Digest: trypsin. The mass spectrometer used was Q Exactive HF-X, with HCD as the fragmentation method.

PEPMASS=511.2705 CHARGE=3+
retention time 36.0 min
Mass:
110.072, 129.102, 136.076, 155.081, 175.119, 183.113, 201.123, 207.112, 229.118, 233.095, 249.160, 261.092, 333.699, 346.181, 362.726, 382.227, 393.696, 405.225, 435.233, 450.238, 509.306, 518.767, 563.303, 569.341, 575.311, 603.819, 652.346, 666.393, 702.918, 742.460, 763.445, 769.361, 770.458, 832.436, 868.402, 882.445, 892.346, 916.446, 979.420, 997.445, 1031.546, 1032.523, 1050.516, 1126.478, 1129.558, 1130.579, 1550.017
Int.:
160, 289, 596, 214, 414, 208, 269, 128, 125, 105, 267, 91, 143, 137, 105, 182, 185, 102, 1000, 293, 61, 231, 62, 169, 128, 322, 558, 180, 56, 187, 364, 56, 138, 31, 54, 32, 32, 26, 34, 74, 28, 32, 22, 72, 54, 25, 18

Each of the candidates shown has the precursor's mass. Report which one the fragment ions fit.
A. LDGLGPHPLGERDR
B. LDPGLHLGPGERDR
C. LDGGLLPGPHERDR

B, peptide LDPGLHLGPGERDR. Totals of matched b and y ions: 3 for A, 8 for B and 4 for C.

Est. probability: 0.99
Interpreted peaks:
110.072	imm(H)
175.119	y1+
201.123	a2+
229.118	b2+
393.696	y7++
405.225	internal PGLH
435.233	y12+++
450.238	y8++
518.767	y9++
575.311	y10++
603.819	y11++
652.346	y12++
769.361	y7-NH3+
882.445	y8-NH3+